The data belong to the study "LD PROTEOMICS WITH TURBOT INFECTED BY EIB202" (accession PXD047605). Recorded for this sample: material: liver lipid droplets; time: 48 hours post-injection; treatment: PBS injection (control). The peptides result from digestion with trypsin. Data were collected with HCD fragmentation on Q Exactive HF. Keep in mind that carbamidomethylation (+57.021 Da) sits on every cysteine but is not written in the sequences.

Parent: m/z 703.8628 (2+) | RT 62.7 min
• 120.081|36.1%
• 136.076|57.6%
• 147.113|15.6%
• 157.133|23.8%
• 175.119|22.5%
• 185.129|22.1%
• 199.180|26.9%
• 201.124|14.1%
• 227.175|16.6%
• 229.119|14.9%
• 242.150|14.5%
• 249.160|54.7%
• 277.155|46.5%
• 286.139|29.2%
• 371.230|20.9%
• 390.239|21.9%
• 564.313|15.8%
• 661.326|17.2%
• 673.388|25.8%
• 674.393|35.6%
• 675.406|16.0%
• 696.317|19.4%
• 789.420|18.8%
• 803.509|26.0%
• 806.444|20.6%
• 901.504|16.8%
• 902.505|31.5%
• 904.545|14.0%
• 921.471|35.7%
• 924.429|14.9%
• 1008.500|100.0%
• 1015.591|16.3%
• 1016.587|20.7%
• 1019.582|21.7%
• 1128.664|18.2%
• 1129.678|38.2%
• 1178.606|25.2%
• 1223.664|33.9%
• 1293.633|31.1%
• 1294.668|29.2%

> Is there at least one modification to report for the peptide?
Nope.

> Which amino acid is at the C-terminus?
R (arginine).

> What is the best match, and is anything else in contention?
LDGLSDEIEFLR, probability 99%

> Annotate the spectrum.
1008.500 → y8
120.081 → F immonium
921.471 → y7
1293.633 → y11
286.139 → b3
1178.606 → y10
175.119 → y1
806.444 → y6
789.420 → y6-NH3
564.313 → y4
229.119 → b2
201.124 → a2
Likely also present: IAGFDTPYIVAIK, charge 2, m/z 704.40; its peaks: y1 147.113, b2 185.129, b3 242.150, y7 803.509, y8 904.545, y9 1019.582, y11 1223.664